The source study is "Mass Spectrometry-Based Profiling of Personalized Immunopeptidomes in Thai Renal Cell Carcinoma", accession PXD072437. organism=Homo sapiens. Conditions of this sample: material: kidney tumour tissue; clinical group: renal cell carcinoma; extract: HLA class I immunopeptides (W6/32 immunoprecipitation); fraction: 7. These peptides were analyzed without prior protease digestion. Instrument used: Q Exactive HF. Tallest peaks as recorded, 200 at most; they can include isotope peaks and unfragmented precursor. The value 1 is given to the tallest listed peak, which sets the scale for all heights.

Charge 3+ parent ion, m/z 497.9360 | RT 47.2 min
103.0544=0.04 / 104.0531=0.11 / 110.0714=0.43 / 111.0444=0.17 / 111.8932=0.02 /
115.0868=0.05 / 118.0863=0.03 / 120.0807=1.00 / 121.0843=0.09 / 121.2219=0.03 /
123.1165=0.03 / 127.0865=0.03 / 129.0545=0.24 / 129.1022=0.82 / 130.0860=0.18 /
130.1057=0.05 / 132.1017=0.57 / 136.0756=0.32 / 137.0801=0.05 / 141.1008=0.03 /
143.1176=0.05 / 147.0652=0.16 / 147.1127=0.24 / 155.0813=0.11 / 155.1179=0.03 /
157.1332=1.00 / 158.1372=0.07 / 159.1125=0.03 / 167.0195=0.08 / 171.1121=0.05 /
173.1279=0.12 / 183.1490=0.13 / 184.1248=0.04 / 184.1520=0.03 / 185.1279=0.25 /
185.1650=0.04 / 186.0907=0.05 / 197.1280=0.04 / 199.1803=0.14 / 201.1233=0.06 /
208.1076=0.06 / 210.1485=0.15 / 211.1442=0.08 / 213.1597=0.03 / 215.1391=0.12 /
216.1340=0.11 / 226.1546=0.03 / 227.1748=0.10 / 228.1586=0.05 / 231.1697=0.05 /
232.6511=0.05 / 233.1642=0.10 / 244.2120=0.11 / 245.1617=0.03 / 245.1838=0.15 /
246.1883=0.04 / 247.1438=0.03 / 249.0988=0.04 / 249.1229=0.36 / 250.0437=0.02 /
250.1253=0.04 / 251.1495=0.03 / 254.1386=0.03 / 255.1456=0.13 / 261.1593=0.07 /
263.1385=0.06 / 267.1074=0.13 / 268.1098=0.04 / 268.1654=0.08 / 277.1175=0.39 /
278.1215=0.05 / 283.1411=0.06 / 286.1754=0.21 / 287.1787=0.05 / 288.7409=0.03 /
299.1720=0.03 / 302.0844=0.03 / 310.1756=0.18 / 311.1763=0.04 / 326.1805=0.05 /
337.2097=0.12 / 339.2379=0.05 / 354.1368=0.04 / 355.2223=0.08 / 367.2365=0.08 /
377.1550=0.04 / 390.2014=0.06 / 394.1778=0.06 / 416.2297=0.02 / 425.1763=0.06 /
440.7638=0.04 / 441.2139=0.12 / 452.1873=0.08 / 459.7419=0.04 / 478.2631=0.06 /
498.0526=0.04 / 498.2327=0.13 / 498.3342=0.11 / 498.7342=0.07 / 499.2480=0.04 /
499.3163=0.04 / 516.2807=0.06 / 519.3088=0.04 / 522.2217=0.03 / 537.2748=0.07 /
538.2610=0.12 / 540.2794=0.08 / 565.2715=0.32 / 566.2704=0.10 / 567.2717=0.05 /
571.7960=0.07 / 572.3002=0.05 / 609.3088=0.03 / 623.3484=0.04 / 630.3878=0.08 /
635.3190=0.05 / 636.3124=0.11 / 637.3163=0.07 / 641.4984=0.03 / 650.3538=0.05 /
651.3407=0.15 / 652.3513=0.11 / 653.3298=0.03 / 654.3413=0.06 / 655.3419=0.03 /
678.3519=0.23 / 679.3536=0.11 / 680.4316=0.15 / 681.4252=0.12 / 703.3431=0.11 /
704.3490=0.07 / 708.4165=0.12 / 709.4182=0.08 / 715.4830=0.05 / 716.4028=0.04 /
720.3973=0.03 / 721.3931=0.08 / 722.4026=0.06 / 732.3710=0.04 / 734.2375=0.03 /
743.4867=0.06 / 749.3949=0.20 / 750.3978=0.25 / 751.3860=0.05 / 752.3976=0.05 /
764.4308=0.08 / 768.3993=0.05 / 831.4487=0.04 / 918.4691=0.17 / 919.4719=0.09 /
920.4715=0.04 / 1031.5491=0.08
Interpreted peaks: imm. M 104.05, imm. F 120.08, imm. F iso1 121.08, y1-H2O 129.10, y1-NH3 130.09, y1-H2O iso1 130.11, imm. Y 136.08, imm. Y iso1 137.08, y1 147.11, a2 157.13, a2 iso1 158.14, b2 185.13, y2 310.18, y2 iso1 311.18, LFE internal 390.20, YVM internal 394.18, y6++ 416.23, y3 441.21, y7++ 459.74, SKYV internal 478.26, y8++ 516.28, y4 540.28, y9-H2O++ 571.80, y9-H2O++ iso1 572.30, y10++ 654.34, y5 703.34, y5 iso1 704.35, y6 831.45, y7 918.47, y7 iso1 919.47, y7 iso2 920.47, y8 1031.55
Rank 1: ALFEISKYVMYK
Match probability: 0.99
Modifications: none
Precursor mass error: +1.2 ppm
Bond coverage: 9 of 11
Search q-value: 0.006
Protein: Caveolin-2 (CAV2, P51636)
Precursor neutral mass: 1490.786 Da
Order not fixed by the main ion series: A1-L2, F3-E4